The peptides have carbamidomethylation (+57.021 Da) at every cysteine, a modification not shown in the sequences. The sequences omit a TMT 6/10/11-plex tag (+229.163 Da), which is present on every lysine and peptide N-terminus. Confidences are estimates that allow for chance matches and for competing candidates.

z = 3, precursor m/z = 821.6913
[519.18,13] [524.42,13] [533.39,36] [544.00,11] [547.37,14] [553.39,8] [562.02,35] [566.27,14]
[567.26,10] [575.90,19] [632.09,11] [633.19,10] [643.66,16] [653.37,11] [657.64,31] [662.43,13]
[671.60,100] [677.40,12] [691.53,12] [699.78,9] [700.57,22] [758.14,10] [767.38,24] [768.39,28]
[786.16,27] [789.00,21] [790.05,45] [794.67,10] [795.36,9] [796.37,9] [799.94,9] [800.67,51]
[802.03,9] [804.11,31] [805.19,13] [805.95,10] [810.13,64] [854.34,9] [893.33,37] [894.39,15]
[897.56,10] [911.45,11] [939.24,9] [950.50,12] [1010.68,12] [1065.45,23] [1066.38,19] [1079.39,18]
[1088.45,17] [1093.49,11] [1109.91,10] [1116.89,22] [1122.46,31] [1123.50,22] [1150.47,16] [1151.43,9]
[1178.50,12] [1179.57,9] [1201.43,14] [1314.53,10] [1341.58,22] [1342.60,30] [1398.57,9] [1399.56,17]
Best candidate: no confident match

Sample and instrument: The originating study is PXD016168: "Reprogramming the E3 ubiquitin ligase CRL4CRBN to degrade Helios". Species sampled: Homo sapiens. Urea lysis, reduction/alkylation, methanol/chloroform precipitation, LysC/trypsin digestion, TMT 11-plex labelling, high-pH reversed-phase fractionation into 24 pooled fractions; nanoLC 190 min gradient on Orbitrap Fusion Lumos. Experimental condition: run type: fraction series; strain: Jurkat; material: cells; health: T-cell acute lymphoblastic leukemia cell line; time: 4 hours; tmt channels: vehicle (DMSO) x3, ALV1 1 µM, ALV2 1 µM; fraction: 3. The sample was digested using trypsin. For these measurements the instrument was Orbitrap Fusion Lumos and fragmentation was done by CID. Fragment m/z values are accurate only to about 0.5.